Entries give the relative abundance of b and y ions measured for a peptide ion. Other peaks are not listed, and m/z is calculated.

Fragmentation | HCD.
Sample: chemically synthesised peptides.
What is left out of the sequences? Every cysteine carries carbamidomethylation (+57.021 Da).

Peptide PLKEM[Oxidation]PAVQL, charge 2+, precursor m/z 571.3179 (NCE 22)
132.102,"9.0" y1
211.144,"10.0" b2
260.160,"55.0" y2
339.239,"5.0" b3
359.229,"7.0" y3
392.207,"5.0" b7^2
441.741,"18.0" b8^2
468.282,"5.0" b4
505.771,"100.0" b9^2
527.319,"29.0" y5
615.317,"25.0" b5
674.354,"4.0" y6
783.407,"11.0" b7
882.475,"66.0" b8
931.492,"14.0" y8
1010.534,"7.0" b9
1044.576,"5.0" y9

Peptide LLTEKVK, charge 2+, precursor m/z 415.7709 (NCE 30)
147.113,"13.0" y1
227.175,"24.0" b2
246.181,"8.0" y2
302.687,"5.0" y5^2
328.223,"1.0" b3
359.229,"4.0" y6^2
374.276,"16.0" y3
503.319,"11.0" y4
604.366,"100.0" y5
684.429,"2.0" b6
717.451,"25.0" y6

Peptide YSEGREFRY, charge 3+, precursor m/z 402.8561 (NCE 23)
251.103,"3.0" b2
414.212,"7.0" y6^2
478.733,"26.0" y7^2
513.244,"2.0" b8^2
522.249,"100.0" y8^2